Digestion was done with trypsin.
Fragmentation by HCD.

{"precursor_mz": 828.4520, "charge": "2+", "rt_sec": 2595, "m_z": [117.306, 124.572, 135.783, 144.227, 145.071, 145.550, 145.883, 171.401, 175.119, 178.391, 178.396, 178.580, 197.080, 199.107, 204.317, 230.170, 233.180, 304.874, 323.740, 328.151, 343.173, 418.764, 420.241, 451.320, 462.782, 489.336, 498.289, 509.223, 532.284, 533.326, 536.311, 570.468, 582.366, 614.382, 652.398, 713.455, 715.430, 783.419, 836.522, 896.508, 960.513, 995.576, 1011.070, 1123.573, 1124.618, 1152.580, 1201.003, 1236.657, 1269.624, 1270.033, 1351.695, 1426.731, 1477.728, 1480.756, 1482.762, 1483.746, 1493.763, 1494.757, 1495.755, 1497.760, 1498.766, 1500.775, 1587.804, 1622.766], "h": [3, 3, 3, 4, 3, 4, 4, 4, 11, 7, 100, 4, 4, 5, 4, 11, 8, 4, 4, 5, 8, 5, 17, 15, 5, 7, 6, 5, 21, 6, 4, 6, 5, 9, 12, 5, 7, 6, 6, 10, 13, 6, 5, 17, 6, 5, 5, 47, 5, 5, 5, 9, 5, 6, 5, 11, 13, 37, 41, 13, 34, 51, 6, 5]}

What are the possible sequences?
(tmtpro)-DLYSLVEATNAR
Reliability: confident

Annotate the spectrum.
m/z 1236.657: y11
m/z 532.284: y5
m/z 1123.573: y10
m/z 420.241: b1
m/z 960.513: y9
m/z 175.119: y1
m/z 896.508: b5
m/z 343.173: y3-NH3
m/z 533.326: b2
m/z 1124.618: b7
m/z 995.576: b6
m/z 783.419: b4

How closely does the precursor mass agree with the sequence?
Calc. m/z 828.4498, error +2.6 ppm.

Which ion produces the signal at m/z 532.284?
Assignment for m/z 532.284: y5, i.e. the last 5 residues (ATNAR), charge 1+.